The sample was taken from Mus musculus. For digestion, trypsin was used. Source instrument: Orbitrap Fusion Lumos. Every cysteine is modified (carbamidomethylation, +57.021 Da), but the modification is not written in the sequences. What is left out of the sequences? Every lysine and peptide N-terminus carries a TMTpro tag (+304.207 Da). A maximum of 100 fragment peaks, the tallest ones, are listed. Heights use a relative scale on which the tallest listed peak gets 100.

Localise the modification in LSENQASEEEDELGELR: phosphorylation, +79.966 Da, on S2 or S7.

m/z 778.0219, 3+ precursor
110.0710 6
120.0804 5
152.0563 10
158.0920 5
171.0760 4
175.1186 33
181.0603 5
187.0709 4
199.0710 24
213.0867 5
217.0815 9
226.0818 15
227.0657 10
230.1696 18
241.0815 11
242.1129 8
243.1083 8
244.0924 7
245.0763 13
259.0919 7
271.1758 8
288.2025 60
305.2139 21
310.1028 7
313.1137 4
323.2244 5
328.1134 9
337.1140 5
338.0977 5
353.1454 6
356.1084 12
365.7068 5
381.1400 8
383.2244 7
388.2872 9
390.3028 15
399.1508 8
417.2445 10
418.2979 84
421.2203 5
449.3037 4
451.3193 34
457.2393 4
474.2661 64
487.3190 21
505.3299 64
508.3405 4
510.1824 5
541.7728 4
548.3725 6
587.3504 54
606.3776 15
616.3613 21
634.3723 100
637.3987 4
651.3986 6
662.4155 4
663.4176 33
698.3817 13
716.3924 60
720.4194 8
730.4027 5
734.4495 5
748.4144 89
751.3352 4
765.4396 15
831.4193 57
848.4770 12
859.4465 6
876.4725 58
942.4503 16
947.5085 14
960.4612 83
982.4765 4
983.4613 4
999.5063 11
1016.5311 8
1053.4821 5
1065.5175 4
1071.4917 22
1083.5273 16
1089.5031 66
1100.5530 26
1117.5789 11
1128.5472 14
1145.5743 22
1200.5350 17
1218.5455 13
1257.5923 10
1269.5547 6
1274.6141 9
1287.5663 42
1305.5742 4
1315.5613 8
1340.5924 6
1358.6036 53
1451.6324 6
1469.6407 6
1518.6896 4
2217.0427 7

The modified site is S7, giving LSENQAS(ph)EEEDELGELR. b2 at 505.3299, b3 at 634.3723 and b4 at 748.4144 will fit S7 but will not fit S2.

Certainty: confident
Labelled peaks:
mz,ion
158.0920,y1-NH3
175.1186,y1
187.0709,int(GE)
199.0710,int(SE-H2O)
217.0815,int(SE)
226.0818,int(EN-H2O)
227.0657,int(ED-H2O)
241.0815,int(EE-H2O)
243.1083,int(NQ)
244.0924,int(EN)
245.0763,int(ED)
259.0919,int(EE)
271.1758,y2-NH3
288.2025,y2
305.2139,tag ion
390.3028,a1
417.2445,y3
418.2979,b1
457.2393,y4-NH3
474.2661,y4
487.3190,b2-H2O
505.3299,b2
587.3504,y5
606.3776,a3
616.3613,b3-H2O
634.3723,b3
698.3817,y6-H2O
716.3924,y6
720.4194,a4
730.4027,b4-H2O
748.4144,b4
831.4193,y7
848.4770,a5
859.4465,b5-NH3
876.4725,b5
942.4503,y8-H2O
947.5085,b6
960.4612,y8
1016.5311,b7-H3PO4
1071.4917,y9-H2O
1089.5031,y9
1145.5743,b8-H3PO4
1200.5350,y10-H2O
1218.5455,y10
1274.6141,b9-H3PO4
1287.5663,y11-H3PO4
1358.6036,y12-H3PO4
1518.6896,b11-H3PO4